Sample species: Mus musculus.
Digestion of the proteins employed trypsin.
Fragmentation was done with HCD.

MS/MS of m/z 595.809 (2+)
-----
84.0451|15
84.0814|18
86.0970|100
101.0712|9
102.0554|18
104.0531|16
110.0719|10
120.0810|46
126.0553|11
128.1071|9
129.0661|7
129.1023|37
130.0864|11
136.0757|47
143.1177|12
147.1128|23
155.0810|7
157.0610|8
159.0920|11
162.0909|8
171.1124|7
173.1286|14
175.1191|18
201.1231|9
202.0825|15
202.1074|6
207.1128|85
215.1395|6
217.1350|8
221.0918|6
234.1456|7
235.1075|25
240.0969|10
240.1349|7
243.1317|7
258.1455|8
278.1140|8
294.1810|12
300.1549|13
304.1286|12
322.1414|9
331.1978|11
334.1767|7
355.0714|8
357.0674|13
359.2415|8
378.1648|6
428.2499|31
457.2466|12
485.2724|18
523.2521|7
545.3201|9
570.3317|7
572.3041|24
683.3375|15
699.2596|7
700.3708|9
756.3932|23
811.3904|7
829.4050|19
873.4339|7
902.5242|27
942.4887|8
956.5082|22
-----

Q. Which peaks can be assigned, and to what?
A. 147.11: y1 +K | 294.18: y2 +F | 457.25: y3 +Y | 570.33: y4 +I | 756.39: y6 +GE | 956.51: y8 +SL | 235.11: b2 +SF | 322.14: b3 +S | 129.10: y1-18 | 130.09: y1-17 | 304.13: b3-18 | 207.11: a2 | 143.12: int(LG-28) | 171.11: int(LG) | 173.13: int(SL-28) | 201.12: int(SL) | 215.14: int(EI-28) | 240.13: int(SLG-18) | 243.13: int(EI) | 258.15: int(SLG) | 300.15: int(LGE) | 84.05: imm(E-18) | 84.08: imm(K-17) | 86.10: imm(L/I) | 102.06: imm(E) | 120.08: imm(F) | 136.08: imm(Y)

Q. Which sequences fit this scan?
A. SFSLGEIYFK (99%)